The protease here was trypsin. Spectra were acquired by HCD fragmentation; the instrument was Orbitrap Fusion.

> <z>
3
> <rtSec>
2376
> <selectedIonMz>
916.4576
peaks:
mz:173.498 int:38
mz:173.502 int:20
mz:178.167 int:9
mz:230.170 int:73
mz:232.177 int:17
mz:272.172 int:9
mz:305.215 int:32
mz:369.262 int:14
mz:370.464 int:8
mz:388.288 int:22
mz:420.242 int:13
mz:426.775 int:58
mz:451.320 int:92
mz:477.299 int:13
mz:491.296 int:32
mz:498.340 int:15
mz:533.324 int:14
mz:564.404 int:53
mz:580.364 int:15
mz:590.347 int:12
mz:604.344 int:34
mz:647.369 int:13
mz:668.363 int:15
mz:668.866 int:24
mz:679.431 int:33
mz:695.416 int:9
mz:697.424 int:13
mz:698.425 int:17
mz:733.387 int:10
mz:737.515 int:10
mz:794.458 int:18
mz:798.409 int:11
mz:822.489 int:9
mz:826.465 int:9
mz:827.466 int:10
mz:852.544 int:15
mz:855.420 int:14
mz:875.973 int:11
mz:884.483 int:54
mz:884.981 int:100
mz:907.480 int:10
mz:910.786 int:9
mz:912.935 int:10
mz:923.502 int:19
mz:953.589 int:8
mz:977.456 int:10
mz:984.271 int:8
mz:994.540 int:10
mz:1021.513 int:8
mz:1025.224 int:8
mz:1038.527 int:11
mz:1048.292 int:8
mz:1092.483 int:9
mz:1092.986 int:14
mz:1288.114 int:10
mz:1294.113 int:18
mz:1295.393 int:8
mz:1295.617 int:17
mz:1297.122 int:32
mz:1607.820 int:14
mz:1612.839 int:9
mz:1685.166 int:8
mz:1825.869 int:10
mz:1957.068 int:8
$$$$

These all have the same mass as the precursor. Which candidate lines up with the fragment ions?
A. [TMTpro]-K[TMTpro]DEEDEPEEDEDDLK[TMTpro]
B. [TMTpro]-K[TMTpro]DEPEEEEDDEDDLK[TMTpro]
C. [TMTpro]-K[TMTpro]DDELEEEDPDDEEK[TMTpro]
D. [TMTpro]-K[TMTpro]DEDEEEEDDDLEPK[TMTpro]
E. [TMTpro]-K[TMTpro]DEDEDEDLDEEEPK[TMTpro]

[TMTpro]-K[TMTpro]DEPEEEEDDEDDLK[TMTpro], labeled B. How many b and y ions does each candidate match? 15 for A, 18 for B, 6 for C, 6 for D and 6 for E.

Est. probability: 99%
Identified fragments: 451.320 [y1], 426.775 [b2 2+], 564.404 [y2], 604.344 [b5 2+], 679.431 [y3], 491.296 [b3 2+], 305.215 [whole tag], 668.866 [b6 2+], 923.502 [y5], 794.458 [y4], 852.544 [b2], 369.262 [b1 2+], 1092.986 [b13 2+ isotope], 855.420 [b9 2+], 1038.527 [y6], 733.387 [b7 2+], 977.456 [b11 2+], 737.515 [b1], 912.935 [b10 2+], 1092.483 [b13 2+], 910.786 [p-NH3 3+], 953.589 [a3]